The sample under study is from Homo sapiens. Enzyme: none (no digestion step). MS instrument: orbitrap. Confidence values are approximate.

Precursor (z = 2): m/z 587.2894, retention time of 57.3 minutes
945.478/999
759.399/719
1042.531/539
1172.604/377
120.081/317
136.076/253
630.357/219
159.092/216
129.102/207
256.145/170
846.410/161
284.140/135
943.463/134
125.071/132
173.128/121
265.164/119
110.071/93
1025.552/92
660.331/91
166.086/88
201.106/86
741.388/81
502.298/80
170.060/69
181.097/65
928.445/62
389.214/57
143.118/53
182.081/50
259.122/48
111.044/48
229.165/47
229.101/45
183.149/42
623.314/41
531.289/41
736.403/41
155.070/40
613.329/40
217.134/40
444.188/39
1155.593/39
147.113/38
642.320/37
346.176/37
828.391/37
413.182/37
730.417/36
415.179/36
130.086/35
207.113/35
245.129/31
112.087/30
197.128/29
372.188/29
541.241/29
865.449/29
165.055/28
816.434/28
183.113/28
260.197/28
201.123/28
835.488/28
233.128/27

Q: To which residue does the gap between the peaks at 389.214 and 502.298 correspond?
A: A residue mass of 113.084, that of leucine or isoleucine (L/I), matches the observed gap of 113.084.

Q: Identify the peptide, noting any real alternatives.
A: MPWEQIRDV
Reliability: 0.99

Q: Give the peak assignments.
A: 945.478 = y7; 759.399 = y6; 1042.531 = y8; 630.357 = y5; 159.092 = imm W; 256.145 = int. PW-CO; 284.140 = int. PW; 201.106 = a2; 741.388 = y6-H2O; 502.298 = y4; 928.445 = y7-NH3; 389.214 = y3; 229.101 = b2; 613.329 = y5-NH3; 444.188 = int. WEQ; 413.182 = int. PWE; 415.179 = b3; 112.087 = imm R-NH3; 372.188 = y3-NH3; 541.241 = int. PWEQ

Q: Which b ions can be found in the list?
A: b2 and b3.

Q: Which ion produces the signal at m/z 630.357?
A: That peak, m/z 630.357, is y5: the last 5 residues (QIRDV), charge 1+.

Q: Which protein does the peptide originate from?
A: Pre-mRNA-processing-splicing factor 8 (PRPF8, Q6P2Q9), residues 108 to 116.

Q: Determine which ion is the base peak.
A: Assignment for m/z 945.478: y7, i.e. the last 7 residues (WEQIRDV), charge 1+.